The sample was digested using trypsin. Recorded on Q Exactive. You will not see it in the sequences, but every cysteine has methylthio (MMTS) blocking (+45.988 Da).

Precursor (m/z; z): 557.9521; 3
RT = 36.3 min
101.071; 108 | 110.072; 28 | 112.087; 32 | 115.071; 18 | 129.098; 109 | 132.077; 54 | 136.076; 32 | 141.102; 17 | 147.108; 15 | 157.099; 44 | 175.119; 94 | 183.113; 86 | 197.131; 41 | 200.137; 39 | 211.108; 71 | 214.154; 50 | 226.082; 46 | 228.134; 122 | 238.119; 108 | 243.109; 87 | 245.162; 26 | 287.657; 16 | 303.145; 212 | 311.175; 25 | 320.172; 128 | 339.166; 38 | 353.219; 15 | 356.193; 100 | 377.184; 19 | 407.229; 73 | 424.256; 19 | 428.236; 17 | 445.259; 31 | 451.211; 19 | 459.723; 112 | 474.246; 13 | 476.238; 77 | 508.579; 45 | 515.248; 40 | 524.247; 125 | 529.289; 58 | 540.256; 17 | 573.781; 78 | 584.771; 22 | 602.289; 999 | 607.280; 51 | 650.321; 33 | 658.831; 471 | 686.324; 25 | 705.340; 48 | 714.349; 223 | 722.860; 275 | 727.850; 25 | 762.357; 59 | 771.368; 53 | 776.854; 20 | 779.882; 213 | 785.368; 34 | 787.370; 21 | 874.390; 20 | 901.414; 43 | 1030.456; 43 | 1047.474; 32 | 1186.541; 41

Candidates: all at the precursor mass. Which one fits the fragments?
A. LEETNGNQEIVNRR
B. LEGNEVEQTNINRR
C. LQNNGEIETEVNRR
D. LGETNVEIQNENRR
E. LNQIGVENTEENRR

E, namely LNQIGVENTEENRR. Tally of matched b and y ions: 3 for A, 3 for B, 5 for C, 5 for D and 13 for E.

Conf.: 99%
Peak identities: y10(2+) = 602.289, y11(2+) = 658.831, y12(2+) = 722.860, y12-NH3(2+) = 714.349, y13(2+) = 779.882, y8(2+) = 524.247, b2 = 228.134, y7(2+) = 459.723, imm Q = 101.071, b3 = 356.193, y1 = 175.119, int NQ = 243.109, y9(2+) = 573.781, b2-NH3 = 211.108, y13-NH3(2+) = 771.368, y8-NH3 = 1030.456, y7-NH3 = 901.414, y10-NH3 = 1186.541, a2 = 200.137, b3-NH3 = 339.166, y11-NH3(2+) = 650.321, y8 = 1047.474, imm R-NH3 = 112.087, y3 = 445.259, y5-NH3 = 686.324, y6-NH3 = 787.370, y7-NH3(2+) = 451.211, y3-NH3 = 428.236, y4(2+) = 287.657